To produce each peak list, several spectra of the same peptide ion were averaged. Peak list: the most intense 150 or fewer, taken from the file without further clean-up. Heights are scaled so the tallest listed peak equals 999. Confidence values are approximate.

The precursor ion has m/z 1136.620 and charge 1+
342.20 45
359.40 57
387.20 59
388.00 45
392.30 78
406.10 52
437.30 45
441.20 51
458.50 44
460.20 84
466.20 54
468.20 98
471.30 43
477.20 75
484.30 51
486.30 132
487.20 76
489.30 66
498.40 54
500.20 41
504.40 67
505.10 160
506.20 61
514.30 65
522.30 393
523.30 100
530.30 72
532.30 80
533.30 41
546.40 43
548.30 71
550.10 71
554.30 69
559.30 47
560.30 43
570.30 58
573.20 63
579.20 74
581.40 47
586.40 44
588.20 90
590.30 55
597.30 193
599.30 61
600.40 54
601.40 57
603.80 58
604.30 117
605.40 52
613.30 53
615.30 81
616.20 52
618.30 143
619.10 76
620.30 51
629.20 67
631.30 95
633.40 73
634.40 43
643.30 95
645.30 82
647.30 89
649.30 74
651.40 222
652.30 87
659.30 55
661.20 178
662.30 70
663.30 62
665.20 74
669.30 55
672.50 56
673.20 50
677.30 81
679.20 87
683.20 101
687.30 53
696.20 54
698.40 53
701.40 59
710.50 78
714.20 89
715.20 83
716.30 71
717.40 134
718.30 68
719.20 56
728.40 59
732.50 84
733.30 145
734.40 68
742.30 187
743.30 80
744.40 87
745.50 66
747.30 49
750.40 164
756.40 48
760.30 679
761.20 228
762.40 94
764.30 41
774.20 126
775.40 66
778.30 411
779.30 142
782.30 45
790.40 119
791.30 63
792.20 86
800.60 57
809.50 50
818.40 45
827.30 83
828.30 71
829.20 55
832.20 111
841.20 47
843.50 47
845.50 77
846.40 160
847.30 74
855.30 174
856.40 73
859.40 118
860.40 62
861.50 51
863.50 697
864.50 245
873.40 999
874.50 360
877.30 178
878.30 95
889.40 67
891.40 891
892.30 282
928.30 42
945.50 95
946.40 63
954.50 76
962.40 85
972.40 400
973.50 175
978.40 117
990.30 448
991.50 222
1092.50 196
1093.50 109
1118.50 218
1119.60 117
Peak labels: y4+ 522.30; y5+ +E 651.40; y6+ +V 750.40; y7+ +I 863.50; b5+ 486.30; b6+ +E 615.30; b7+ +Y 778.30; b8+ +L 891.40; b5-H2O+ 468.20; b6-H2O+ 597.30; b7-H2O+ 760.30; b8-H2O+ 873.40; b9-H2O+ 972.40; y4+ iso1 523.30; y5+ iso1 652.30; b7-H2O+ iso1 761.20; b7+ iso1 779.30; y7+ iso1 864.50; b8-H2O+ iso1 874.50; b8+ iso1 892.30; b9-H2O+ iso1 973.50
Interpretation: TGDIVEYLVK
Posterior probability: 99%
Modifications: none; Formula: C52H85N11O17; Theoretical neutral mass: 1135.6125 Da; Bond coverage: 6 of 9; Residues the ladder does not order: T1-D3, V9-K10

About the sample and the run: The sample originates from Escherichia coli. Precursor fragmentation: CID. Low-resolution MS/MS; allow 0.5 m/z on fragment masses.